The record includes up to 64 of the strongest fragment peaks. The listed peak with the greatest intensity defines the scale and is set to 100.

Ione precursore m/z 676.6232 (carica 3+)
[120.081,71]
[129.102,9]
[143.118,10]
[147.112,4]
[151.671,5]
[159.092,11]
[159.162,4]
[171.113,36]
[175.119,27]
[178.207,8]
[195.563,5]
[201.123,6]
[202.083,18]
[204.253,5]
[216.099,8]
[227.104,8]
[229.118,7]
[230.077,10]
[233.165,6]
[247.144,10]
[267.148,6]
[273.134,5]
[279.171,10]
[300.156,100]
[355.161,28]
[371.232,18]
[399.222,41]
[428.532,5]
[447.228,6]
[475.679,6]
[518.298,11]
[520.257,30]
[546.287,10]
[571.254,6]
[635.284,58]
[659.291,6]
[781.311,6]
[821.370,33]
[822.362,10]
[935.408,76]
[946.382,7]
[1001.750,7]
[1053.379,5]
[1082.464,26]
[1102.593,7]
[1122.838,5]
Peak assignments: 175.119 -> y1 +R; 520.257 -> y4 +MVD; 635.284 -> y5 +D; 821.370 -> y6 +W; 935.408 -> y7 +N; 1082.464 -> y8 +F; 230.077 -> b2 +ND; 946.382 -> b8; 781.311 -> b7-H2O; 202.083 -> a2; 216.099 -> internal QS; 227.104 -> internal PE; 355.161 -> internal PEQ; 120.081 -> imm(F); 159.092 -> imm(W)
Interpretation: NDPEQSQFFNWDMVDR 0.90
Formula: C88H122N24O30S
Precursor error: -0.1 ppm
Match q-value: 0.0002
Source protein: Xaa-Pro dipeptidase (LOC113496035, A0A7E5VRI6)
Residues: 481-496
Taxon: Trichoplusia ni
Neutral mass: 2026.848 Da
Order taken from the database: N1-D2, P3-F8, M13-D15

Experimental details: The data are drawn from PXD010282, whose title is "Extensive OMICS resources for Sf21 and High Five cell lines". The study's record names Spodoptera frugiperda and Trichoplusia ni. Conditions of this sample: strain: High Five; material: cells; extract: tryptic peptides, high pH reversed-phase prefractionated; method: MaxQuant Andromeda peak list, HCD FTMS. The proteins had been digested by trypsin. Note that fragments of known charge are reported as if singly charged.